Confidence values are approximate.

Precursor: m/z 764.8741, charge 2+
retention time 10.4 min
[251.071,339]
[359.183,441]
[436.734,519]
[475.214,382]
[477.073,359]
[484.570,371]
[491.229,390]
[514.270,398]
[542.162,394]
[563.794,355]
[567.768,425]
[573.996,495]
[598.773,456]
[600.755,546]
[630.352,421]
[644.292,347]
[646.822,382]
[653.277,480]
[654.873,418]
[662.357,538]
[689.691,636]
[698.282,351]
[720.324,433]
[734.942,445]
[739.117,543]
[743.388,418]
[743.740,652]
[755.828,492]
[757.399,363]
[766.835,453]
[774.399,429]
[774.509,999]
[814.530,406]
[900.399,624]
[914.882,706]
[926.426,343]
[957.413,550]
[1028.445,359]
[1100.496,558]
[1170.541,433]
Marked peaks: 900.399 y10; 957.413 y11; 1028.445 y12; 1170.541 y14; 743.388 b9
Suggested sequence: VKMAAAGGGGGGGRYYG
Estimated confidence: probable, 90%
Modifications: none
Molecular formula: C65H101N21O20S
Theoretical neutral mass: 1527.7252 Da
Precursor mass error: +5.5 ppm
Matched intensity: 13%
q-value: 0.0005
Source protein: Heterogeneous nuclear ribonucleoprotein L (Hnrnpl, Q8R081)
Residues: 33-49
Neutral mass: 1527.734 Da

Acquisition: The material is from Mus musculus. Experimental condition: material: liver; extract: endogenous peptide extract. These are peptides measured without any protease digest. The experiment used timsTOF HT as its mass spectrometer.